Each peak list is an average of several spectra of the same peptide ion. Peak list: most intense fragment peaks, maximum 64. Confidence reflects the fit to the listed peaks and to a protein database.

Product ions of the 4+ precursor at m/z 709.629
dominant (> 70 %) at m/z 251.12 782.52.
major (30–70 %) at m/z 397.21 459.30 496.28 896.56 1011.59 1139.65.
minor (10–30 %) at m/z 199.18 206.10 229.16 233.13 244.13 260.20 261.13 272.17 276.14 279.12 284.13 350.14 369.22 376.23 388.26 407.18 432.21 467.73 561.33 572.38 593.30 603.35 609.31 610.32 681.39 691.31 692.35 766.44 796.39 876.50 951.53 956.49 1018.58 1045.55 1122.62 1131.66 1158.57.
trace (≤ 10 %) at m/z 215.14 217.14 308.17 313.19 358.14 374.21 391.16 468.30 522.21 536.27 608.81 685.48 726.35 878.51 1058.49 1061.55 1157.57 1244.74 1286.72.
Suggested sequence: IGHGFDVHAFGGEGPIIIGGVRIPYEK (90%)
PTMs: none; Chemical formula: C132H199N35O35; Monoisotopic mass: 2834.4868 Da; Matched intensity: 12%; Species: Escherichia coli; Stretches of unproven order: I1-H3, G4-V7, F10-G14, P15-I16, G19-I23, P24-K27
Annotation: 1018.58 [y9], 1131.66 [y10], 432.21 [b8(2+)], 691.31 [b14(2+)], 951.53 [y18(2+)], 467.73 [b9(2+)], 796.39 [b16(2+)], 726.35 [b7], 308.17 [b3], 1244.74 [y11], 536.27 [y4]

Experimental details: In terms of species, the sample is from Escherichia coli. Fragmentation method: HCD.